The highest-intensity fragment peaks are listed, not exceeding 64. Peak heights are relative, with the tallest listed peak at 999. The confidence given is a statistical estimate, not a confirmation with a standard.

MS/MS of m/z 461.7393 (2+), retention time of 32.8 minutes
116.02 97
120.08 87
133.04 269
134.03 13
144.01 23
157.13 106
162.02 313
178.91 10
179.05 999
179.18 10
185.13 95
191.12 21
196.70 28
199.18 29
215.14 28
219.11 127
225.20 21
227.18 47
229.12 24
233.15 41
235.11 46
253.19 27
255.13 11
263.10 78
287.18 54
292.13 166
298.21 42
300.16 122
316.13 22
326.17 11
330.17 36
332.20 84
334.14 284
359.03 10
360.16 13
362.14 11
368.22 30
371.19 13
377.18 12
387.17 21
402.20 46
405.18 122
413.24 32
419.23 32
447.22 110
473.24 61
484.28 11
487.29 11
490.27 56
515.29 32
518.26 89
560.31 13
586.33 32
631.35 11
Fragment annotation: imm(F) (120.08), imm(C(cam)) (133.04), a2 (157.13), y1 (179.05), b2 (185.13), internal FA-CO (191.12), internal LL-CO (199.18), internal FA (219.11), internal LL (227.18), internal DF-CO (235.11), internal DF (263.10), y2 (292.13), internal ALL (298.21), b3 (300.16), internal FAL (332.20), internal ADF (334.14), internal ADFA (405.18), a4 (419.23), b4 (447.22), a5 (490.27), b5 (518.26), b6 (631.35)
Leading candidate: LADFALLC(+57.02), probability 99%
Monoisotopic mass: 921.4630 Da; Share of listed intensity explained: 73%; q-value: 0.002; Source protein: Lactotransferrin (LTF, P02788); Organism: Homo sapiens; Neutral mass: 921.464 Da; Residues the ladder does not order: L1-A2

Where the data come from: This one is from Homo sapiens. Sample conditions: material: sputum. The proteins were cleaved with trypsin. These spectra were measured on Q Exactive HF.